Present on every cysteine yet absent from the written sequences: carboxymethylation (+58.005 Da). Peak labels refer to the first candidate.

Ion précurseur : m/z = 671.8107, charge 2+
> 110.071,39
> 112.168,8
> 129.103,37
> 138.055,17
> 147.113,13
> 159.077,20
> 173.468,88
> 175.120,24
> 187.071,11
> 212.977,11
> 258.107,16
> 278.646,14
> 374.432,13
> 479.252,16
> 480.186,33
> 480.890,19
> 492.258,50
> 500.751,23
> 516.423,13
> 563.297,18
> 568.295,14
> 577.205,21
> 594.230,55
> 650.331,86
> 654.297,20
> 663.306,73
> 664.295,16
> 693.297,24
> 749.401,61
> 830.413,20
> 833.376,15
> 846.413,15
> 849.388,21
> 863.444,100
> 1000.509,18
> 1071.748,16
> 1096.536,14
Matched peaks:
mz,ion
110.071,imm H
159.077,int(SA)
175.120,y1+
480.186,b4+
492.258,y4+
500.751,y9++
563.297,y5+
577.205,b5-NH3+
594.230,b5+
650.331,y6+
663.306,p-NH3++
693.297,b6+
749.401,y7+
846.413,y8-NH3+
863.444,y8+
1000.509,y9+
1096.536,y10-H2O+
Proposed peptides:
- [+27.9949]-EANHNVSAPYGR (80%)

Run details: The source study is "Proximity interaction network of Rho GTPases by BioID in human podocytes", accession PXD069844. The sample was obtained from Homo sapiens. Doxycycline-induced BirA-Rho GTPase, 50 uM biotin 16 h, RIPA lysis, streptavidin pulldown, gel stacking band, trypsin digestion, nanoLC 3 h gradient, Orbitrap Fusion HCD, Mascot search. Experimental condition: material: immortalized podocytes, streptavidin pulldown; treatment: BioID bait Cdc42; genotype: wild type. Proteins were proteolysed with trypsin. Instrument = Orbitrap Fusion.